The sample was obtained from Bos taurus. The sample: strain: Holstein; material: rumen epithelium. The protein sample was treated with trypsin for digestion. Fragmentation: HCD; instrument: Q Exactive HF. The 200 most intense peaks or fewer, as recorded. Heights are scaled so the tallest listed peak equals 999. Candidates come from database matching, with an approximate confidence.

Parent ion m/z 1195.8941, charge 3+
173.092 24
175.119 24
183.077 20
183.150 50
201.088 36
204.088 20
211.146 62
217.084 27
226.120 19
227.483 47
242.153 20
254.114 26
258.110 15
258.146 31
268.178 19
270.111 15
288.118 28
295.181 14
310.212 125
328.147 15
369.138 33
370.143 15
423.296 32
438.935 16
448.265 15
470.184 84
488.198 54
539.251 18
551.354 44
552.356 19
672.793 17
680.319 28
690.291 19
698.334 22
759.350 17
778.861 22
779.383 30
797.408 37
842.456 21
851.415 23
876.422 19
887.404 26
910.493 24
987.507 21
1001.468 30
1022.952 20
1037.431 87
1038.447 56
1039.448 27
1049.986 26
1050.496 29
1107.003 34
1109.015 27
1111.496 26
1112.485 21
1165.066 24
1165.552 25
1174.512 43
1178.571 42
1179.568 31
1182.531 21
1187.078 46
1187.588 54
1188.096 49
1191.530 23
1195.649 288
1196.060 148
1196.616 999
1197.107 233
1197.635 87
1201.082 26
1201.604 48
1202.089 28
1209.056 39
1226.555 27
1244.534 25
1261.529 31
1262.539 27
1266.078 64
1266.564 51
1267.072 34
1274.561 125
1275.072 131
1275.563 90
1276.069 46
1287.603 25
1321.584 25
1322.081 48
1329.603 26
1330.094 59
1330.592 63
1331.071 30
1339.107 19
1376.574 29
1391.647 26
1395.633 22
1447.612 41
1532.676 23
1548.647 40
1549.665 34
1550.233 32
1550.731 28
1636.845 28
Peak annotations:
y6 690.291
y9 +PSY 1037.431
y10 +H 1174.512
y11 +S 1261.529
y12 +D 1376.574
y13 +A 1447.612
y14 +T 1548.647
y20(2+) 1111.496
y24(2+) 1274.561
b2 +EA 201.088
b5 +ADT 488.198
b7 +PI 698.334
b8 +V 797.408
b9 +I 910.493
y24-17(2+) 1266.078
y25-18(2+) 1329.603
y25-17(2+) 1330.094
b2-18 183.077
b3-18 254.114
b4-18 369.138
b5-18 470.184
b7-18 680.319
b8-18 779.383
a2 173.092
internal AAD 258.110
internal ADT-18 270.111
internal ADT 288.118
internal PIV 310.212
internal PIVI 423.296
internal PIVIQ 551.354
b4-18 M+1 370.143
internal PIVIQ M+1 552.356
y11 M+1 1262.539
y24(2+) M+1 1275.072
y24(2+) M+2 1275.563
y24(2+) M+3 1276.069
y25-17(2+) M+1 1330.592
Candidate: EAADTPIVIQPASATETTQLTADSHPSYHTDGFN (90%)
Modifications: none | Elemental formula: C154H233N41O58 | Calculated monoisotopic mass: 3584.6543 Da | Error: +1.7 ppm | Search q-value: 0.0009 | Residues whose order the peaks leave open: E1-A2, A3-T5, P6-I7, P11-A14, T15-L20, P26-Y28, H29-N34